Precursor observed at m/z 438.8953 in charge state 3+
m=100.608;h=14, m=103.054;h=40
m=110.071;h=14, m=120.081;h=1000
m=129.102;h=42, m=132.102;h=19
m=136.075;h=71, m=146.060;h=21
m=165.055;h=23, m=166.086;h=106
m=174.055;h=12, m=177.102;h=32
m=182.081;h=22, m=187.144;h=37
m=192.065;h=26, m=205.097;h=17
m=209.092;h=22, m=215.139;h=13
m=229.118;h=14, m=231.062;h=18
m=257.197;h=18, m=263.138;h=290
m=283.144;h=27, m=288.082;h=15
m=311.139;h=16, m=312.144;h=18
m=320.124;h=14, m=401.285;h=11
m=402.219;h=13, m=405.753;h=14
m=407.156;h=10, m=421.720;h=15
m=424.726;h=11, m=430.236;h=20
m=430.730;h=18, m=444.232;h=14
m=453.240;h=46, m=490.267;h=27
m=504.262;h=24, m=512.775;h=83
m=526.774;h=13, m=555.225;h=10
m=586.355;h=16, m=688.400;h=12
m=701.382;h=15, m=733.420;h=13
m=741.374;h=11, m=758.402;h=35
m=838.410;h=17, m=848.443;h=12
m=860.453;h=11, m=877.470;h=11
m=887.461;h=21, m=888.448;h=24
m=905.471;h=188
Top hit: KKTLDDGFFPF (prob. 0.99)
Modified residues: none
Monoisotopic mass: 1313.6656 Da
Cleavages seen: 7 of 10
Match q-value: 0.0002
Source protein: YLP motif-containing protein 1 (YLPM1, P49750)
Residues: 1918-1928
Species: Homo sapiens
Measured neutral mass: 1313.664 Da
Matched peaks:
120.081 → immonium F
129.102 → b2(2+)
166.086 → y1
177.102 → internal GF-CO
187.144 → internal TL-CO
205.097 → internal GF
215.139 → internal TL
229.118 → internal LD
231.062 → internal DD
257.197 → b2
263.138 → y2
288.082 → internal DDG
320.124 → internal DGF
444.232 → b8-H2O(2+)
453.240 → b8(2+)
526.774 → b9(2+)
586.355 → b5
701.382 → b6
741.374 → b7-NH3
758.402 → b7
877.470 → a8
887.461 → b8-H2O
888.448 → b8-NH3
905.471 → b8

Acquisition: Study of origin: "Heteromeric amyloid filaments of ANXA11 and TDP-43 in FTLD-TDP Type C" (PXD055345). Species of origin: Homo sapiens. Experimental condition: material: prefrontal cortex, sarkosyl-insoluble filament extract; clinical group: FTLD-TDP type C; extract: sarkosyl-insoluble, chymotrypsin digest; fraction: 4. Proteolysis was carried out with chymotrypsin. Instrument: Q Exactive Plus (fragmentation by HCD).